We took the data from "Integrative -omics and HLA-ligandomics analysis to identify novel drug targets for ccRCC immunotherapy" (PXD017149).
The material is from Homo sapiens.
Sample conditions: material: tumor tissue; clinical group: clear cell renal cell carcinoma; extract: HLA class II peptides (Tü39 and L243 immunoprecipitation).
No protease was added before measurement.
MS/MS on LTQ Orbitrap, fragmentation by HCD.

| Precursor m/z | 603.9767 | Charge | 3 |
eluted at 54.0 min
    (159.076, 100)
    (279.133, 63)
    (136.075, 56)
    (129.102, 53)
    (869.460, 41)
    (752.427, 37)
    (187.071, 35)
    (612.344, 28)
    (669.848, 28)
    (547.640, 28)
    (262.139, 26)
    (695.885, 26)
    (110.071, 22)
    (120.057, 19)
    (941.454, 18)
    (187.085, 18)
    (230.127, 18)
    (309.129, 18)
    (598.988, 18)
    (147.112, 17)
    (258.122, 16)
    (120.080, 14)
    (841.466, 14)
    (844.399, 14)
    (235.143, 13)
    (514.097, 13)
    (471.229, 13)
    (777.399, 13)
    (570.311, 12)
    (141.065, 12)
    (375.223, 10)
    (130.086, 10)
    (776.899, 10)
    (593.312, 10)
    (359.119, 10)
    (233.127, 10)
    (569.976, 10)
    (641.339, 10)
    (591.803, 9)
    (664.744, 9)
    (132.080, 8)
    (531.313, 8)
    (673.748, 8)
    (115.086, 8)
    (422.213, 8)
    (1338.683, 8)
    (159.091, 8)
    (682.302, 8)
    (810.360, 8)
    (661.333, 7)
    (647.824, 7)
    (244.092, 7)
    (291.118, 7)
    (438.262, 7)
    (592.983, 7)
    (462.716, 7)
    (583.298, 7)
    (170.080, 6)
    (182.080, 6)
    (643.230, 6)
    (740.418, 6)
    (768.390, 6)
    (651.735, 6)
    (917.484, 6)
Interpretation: AWGARVVEPPEKDDQL, probability 0.90
Modified residues: none
Elemental formula: C80H124N22O26
Calculated mass: 1808.9057 Da
Precursor error: +1.4 ppm
Explained intensity: 17%
Measured neutral mass: 1808.908 Da
Order not shown by the fragments: A1-W2, G3-V7, P10-L16
Fragment assignments:
    (159.076, 100) = ?
    (279.133, 63) = ?
    (136.075, 56) = ?
    (129.102, 53) = ?
    (869.460, 41) = b8
    (752.427, 37) = ?
    (187.071, 35) = ?
    (612.344, 28) = ?
    (669.848, 28) = ?
    (547.640, 28) = ?
    (262.139, 26) = ?
    (695.885, 26) = ?
    (110.071, 22) = ?
    (120.057, 19) = ?
    (941.454, 18) = y8
    (187.085, 18) = ?
    (230.127, 18) = a2
    (309.129, 18) = ?
    (598.988, 18) = ?
    (147.112, 17) = ?
    (258.122, 16) = b2
    (120.080, 14) = ?
    (841.466, 14) = a8
    (844.399, 14) = y7
    (235.143, 13) = ?
    (514.097, 13) = ?
    (471.229, 13) = y8++
    (777.399, 13) = y14++ 13C
    (570.311, 12) = ?
    (141.065, 12) = ?
    (375.223, 10) = ?
    (130.086, 10) = ?
    (776.899, 10) = y14++
    (593.312, 10) = ?
    (359.119, 10) = ?
    (233.127, 10) = ?
    (569.976, 10) = ?
    (641.339, 10) = ?
    (591.803, 9) = ?
    (664.744, 9) = ?
    (132.080, 8) = ?
    (531.313, 8) = ?
    (673.748, 8) = ?
    (115.086, 8) = ?
    (422.213, 8) = ?
    (1338.683, 8) = ?
    (159.091, 8) = imm. W
    (682.302, 8) = ?
    (810.360, 8) = ?
    (661.333, 7) = ?
    (647.824, 7) = ?
    (244.092, 7) = ?
    (291.118, 7) = ?
    (438.262, 7) = ?
    (592.983, 7) = ?
    (462.716, 7) = y8-NH3++
    (583.298, 7) = ?
    (170.080, 6) = ?
    (182.080, 6) = ?
    (643.230, 6) = ?
    (740.418, 6) = b7
    (768.390, 6) = y14-NH3++
    (651.735, 6) = ?
    (917.484, 6) = ?